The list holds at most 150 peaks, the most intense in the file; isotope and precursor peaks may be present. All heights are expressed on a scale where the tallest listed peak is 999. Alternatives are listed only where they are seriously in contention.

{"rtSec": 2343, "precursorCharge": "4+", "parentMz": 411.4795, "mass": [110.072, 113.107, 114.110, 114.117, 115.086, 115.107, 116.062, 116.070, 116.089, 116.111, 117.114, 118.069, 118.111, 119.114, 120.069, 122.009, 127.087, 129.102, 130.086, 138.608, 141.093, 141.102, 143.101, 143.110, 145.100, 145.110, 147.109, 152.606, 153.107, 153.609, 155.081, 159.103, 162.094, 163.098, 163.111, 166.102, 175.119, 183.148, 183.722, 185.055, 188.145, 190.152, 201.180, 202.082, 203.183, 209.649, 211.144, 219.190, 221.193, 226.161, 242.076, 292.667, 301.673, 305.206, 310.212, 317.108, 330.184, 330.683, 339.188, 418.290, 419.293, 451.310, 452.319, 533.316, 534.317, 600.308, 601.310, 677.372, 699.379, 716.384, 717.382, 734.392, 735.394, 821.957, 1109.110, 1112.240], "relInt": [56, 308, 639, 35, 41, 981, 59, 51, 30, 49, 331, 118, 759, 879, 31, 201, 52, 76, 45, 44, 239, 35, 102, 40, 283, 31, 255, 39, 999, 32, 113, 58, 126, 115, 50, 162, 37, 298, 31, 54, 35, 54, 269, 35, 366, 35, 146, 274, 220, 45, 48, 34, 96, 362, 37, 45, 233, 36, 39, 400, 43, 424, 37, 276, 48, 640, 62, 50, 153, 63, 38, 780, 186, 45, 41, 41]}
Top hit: [+304.2054]-IDSGGPLVC[+45.9877]K[+304.2054] (90%)
Modified residues: an iTRAQ 8-plex tag on the N-terminus, methylthio (MMTS) blocking on C9 and an iTRAQ 8-plex tag on K10
Chemical formula: C57[13C]14H123N17[15N]2O20S2
Monoisotopic mass: 1641.9044 Da
Mass error: -9.4 ppm
Backbone bonds with an ion: 7 of 9
Order not fixed by the main ion series: S3-G4, P6-L7
Marked peaks: 113.107 -> reporter, 114.110 -> reporter, 114.117 -> reporter, 115.107 -> reporter, 116.111 -> reporter, 117.114 -> reporter, 118.111 -> reporter, 119.114 -> reporter, 202.082 -> SGG internal, 226.161 -> y1++, 310.212 -> PLV internal, 317.108 -> DSGG internal, 418.290 -> b1, 419.293 -> b1 M+1, 451.310 -> y1, 533.316 -> b2, 534.317 -> b2 M+1, 600.308 -> y2, 601.310 -> y2 M+1, 677.372 -> b4, 699.379 -> y3, 716.384 -> b5-H2O, 717.382 -> b5-H2O M+1, 734.392 -> b5, 735.394 -> b5 M+1, 821.957 -> precursor++

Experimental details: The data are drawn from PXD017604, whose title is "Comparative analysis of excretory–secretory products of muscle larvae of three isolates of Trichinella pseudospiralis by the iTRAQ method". Sampled organism(s): Trichinella pseudospiralis. Conditions of this sample: material: excretory-secretory products of muscle larvae; time: muscle larva stage; isolates mixed: USA, Australia, Russia (2 channels each). Enzyme used for proteolysis: trypsin. Measured on Q Exactive.